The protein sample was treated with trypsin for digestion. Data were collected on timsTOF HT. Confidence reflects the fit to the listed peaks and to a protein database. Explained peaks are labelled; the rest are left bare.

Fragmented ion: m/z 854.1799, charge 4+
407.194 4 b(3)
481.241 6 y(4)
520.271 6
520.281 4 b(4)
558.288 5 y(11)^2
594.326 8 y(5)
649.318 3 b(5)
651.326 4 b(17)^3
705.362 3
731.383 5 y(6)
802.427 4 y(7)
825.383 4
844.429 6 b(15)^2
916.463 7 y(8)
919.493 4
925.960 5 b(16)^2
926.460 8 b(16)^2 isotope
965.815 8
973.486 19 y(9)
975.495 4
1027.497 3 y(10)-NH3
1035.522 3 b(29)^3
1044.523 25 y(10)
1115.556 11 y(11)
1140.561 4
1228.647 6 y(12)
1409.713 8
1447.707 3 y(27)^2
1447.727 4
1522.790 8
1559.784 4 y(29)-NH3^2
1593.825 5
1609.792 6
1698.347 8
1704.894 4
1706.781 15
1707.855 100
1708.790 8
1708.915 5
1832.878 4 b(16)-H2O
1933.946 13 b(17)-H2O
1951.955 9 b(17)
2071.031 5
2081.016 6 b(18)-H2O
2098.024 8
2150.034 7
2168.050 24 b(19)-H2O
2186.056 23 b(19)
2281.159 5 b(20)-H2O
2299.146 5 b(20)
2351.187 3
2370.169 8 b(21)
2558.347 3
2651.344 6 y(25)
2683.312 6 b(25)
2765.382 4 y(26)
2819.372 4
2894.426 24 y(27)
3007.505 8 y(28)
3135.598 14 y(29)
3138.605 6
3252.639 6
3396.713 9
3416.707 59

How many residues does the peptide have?
Number of residues: 31.

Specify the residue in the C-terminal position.
Lysine (K).

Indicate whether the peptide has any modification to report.
None to report.

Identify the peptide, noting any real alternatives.
YDKIENGVNTRPQATYTFSLAAGNAHIGNYK
Match probability: 99%
Close rivals: none found

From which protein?
DUF4270 family protein (D1632_15710, A0A3M7L9W1), residues 290 to 320.

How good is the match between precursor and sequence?
Taking 854.1773 as the calculated m/z, the error equals +3.1 ppm.